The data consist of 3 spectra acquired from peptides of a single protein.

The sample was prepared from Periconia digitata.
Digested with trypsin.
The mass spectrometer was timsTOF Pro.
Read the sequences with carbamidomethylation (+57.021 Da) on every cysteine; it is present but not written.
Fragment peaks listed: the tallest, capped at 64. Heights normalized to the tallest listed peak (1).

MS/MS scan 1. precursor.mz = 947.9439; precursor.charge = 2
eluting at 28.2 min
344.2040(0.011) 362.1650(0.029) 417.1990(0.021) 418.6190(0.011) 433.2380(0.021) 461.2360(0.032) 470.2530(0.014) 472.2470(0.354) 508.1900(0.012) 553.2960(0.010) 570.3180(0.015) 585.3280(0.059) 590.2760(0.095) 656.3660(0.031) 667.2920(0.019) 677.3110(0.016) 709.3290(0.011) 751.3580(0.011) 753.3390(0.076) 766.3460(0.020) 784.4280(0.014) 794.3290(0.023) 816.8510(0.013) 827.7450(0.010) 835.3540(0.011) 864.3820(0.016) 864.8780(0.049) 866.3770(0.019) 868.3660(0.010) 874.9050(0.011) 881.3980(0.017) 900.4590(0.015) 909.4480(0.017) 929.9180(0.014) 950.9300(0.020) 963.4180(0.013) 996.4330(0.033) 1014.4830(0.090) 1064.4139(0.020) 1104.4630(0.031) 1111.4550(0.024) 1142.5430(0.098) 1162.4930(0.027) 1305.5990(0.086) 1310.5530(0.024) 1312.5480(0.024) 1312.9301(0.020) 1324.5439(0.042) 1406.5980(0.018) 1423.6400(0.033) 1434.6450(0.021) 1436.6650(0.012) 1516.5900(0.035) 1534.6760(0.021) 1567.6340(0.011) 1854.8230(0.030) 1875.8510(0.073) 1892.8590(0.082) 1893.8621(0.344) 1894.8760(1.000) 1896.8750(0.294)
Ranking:
  FVDVEYQDDQALPAER (very strong)
Explained peaks: 1894.8760 (precursor), 472.2470 (y4), 1142.5430 (y10), 590.2760 (b5), 1014.4830 (y9), 1305.5990 (y11), 753.3390 (b6), 585.3280 (y5), 996.4330 (b8), 1423.6400 (b12), 461.2360 (b4), 656.3660 (y6), 362.1650 (b3), 1111.4550 (b9), 1310.5530 (b11), 1434.6450 (y12), 1406.5980 (b12-17), 881.3980 (b7), 864.3820 (b7-17), 784.4280 (y7)

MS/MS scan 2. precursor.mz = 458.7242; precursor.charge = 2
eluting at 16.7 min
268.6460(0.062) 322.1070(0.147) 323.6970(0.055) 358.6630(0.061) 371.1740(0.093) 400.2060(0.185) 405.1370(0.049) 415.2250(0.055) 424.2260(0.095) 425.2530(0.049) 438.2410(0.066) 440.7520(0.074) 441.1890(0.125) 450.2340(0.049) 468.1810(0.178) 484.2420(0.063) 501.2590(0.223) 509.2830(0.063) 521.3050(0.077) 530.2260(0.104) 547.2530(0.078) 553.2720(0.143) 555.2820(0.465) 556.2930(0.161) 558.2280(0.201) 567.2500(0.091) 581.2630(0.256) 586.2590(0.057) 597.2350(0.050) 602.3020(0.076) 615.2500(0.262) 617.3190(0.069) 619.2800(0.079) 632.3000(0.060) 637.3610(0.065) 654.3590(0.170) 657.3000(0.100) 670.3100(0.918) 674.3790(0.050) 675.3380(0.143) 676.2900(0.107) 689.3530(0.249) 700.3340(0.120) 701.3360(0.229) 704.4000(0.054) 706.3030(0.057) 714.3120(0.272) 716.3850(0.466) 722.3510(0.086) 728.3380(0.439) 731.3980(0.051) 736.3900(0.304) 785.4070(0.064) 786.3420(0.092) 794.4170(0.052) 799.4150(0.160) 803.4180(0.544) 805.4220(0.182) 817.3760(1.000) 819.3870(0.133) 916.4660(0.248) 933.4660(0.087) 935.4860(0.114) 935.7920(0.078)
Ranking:
  VFDSHAGIA (very strong)
Explained peaks: 817.3760 (y8), 670.3100 (y7), 555.2820 (y6), 714.3120 (b7), 657.3000 (b6), 586.2590 (b5)

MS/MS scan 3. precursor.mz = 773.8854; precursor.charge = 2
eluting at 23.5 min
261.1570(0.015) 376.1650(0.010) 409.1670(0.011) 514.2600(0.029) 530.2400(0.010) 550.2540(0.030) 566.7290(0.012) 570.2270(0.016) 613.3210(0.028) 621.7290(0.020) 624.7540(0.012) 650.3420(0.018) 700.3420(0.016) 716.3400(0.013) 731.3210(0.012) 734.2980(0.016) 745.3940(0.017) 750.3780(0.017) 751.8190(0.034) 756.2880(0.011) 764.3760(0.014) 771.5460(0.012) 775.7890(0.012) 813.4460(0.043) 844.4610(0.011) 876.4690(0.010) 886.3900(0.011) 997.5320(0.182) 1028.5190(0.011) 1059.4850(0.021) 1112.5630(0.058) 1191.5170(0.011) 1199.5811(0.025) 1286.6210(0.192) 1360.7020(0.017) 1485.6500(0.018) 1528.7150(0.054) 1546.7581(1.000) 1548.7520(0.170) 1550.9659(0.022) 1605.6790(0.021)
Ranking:
  FLSSDPSSIVEHTK (very strong)
Explained peaks: 1286.6210 (y12), 997.5320 (y9), 1112.5630 (y10), 813.4460 (y7), 550.2540 (b5), 514.2600 (y4), 613.3210 (y5), 1199.5811 (y11), 261.1570 (b2)

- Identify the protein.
  glutamine--fructose-6-phosphate transaminase (isomerizing) (PDIGIT_LOCUS15211, A0A9W4UTY2).

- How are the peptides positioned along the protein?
  VFDSHAGIA (76-84), FVDVEYQDDQALPAER (211-226), FLSSDPSSIVEHTK (269-282).

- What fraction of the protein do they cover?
  They cover 39 of 692 residues (6%).